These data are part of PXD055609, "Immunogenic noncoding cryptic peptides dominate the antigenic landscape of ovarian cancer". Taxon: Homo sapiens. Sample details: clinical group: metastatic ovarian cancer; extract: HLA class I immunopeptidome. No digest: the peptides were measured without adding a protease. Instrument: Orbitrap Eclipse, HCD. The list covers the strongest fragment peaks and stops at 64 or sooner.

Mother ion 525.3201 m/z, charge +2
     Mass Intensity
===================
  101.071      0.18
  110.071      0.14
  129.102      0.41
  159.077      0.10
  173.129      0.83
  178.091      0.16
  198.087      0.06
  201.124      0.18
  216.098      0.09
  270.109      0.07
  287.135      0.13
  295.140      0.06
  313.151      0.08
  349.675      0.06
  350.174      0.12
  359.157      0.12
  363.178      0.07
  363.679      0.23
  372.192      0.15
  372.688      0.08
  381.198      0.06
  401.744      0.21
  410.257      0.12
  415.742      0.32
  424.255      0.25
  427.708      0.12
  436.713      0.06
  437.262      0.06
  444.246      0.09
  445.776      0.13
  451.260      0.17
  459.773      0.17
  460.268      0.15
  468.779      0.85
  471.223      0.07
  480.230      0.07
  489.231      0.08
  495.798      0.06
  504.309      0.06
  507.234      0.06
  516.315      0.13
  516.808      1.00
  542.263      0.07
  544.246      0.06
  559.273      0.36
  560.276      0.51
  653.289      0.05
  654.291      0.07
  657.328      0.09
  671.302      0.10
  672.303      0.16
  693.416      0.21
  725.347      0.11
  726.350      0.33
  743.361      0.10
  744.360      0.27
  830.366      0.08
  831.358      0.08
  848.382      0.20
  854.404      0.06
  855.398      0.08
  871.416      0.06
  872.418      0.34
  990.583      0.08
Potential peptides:
- RVRQLGHAL, probability 0.70
- none of these, probability 0.30
Explained peaks:
ion	m/z
imm Q	101.071
imm H	110.071
b7-NH3(2+)	415.742
b7(2+)	424.255
b8-NH3(2+)	451.260
b8(2+)	459.773
prec-H2O(2+)	516.315
prec-NH3(2+)	516.808
b6-NH3	693.416
Likely also present: SLKDDPSQSA [z=2] - b2 201.124, b4 444.246, y5 489.231, b5 559.273, b7 743.361, b8 871.416